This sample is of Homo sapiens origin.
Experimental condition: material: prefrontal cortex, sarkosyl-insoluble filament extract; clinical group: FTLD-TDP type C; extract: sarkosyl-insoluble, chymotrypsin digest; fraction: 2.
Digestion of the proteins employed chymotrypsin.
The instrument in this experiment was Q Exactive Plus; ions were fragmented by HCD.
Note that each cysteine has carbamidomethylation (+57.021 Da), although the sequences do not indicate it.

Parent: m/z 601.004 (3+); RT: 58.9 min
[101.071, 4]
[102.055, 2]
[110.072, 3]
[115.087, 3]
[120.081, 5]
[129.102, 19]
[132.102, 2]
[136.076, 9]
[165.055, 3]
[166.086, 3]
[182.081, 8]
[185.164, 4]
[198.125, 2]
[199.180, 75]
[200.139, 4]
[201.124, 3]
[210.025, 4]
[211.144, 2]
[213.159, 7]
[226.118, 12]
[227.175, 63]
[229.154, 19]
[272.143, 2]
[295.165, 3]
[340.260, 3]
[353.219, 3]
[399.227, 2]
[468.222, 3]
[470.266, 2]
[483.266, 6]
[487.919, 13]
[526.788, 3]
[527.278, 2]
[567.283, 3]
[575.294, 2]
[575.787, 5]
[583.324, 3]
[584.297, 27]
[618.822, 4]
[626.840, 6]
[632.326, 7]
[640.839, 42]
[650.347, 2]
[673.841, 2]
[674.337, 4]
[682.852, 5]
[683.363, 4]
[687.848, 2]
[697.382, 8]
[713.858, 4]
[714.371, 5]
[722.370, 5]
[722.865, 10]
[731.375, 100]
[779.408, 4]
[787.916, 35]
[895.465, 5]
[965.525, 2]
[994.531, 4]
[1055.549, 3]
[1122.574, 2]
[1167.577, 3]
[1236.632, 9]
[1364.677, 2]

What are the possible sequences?
IIIPQNQVNRKSDIY
How sure: 0.99
Also possible: none found

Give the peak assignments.
101.071	imm. Q
136.076	imm. Y
182.081	y1
198.125	int(PQ-CO)
199.180	a2
211.144	int(IP)
226.118	int(PQ)
227.175	b2
295.165	y2
340.260	b3
468.222	int(PQNQ)
487.919	y12^3+
618.822	y10^2+
673.841	y11-H2O^2+
674.337	y11-NH3^2+
682.852	y11^2+
722.370	y12-H2O^2+
722.865	y12-NH3^2+
731.375	y12^2+
779.408	y13-NH3^2+
787.916	y13^2+
895.465	y7
994.531	y8
1236.632	y10
1364.677	y11